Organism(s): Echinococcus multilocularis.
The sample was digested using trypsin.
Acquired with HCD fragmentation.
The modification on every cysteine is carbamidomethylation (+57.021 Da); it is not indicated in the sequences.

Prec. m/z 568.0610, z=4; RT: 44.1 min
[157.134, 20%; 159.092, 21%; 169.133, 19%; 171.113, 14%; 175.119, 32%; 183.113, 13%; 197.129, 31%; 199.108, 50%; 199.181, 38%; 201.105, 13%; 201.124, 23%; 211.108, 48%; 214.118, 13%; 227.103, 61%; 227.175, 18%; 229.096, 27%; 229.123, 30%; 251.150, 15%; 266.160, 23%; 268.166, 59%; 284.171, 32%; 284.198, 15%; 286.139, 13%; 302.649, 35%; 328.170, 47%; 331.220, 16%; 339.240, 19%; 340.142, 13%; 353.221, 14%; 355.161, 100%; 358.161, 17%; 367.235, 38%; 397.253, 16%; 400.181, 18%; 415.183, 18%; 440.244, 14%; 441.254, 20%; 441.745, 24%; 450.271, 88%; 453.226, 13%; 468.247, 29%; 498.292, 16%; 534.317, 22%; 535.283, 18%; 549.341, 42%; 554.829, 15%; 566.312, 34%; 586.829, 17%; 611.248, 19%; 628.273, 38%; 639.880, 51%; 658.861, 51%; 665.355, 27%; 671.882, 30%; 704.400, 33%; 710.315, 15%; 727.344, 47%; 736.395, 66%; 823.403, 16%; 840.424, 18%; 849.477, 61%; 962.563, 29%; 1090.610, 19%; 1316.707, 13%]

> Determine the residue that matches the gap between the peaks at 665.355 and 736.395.
The difference is 71.040, which corresponds to alanine (A), residue mass 71.037.

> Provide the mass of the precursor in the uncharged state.
From (m/z − 1.00728) × 4 we get 2268.215 Da.

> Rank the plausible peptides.
1. VNGEPMVLLPEQILAMHLHK: confident, 99%

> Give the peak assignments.
284.171 -> y2; 397.253 -> y3; 534.317 -> y4; 665.355 -> y5; 736.395 -> y6; 849.477 -> y7; 962.563 -> y8; 1090.610 -> y9; 1316.707 -> y11; 658.861 -> y11^2+; 214.118 -> b2; 400.181 -> b4; 628.273 -> b6; 727.344 -> b7; 840.424 -> b8; 266.160 -> y2-H2O; 611.248 -> b6-NH3; 710.315 -> b7-NH3; 823.403 -> b8-NH3; 328.170 -> int(PMV); 340.142 -> int(AMH); 355.161 -> int(PEQ); 441.254 -> int(PMVL); 453.226 -> int(LAMH); 468.247 -> int(LPEQ)

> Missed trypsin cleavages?
Missed sites: 0.

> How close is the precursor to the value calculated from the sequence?
Theoretical m/z = 568.0603, thus error = +1.2 ppm.

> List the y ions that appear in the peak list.
y2, y3, y4, y5, y6, y7, y8, y9 and y11.

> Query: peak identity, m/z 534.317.
Assignment for m/z 534.317: y4, i.e. the last 4 residues (HLHK), charge 1+.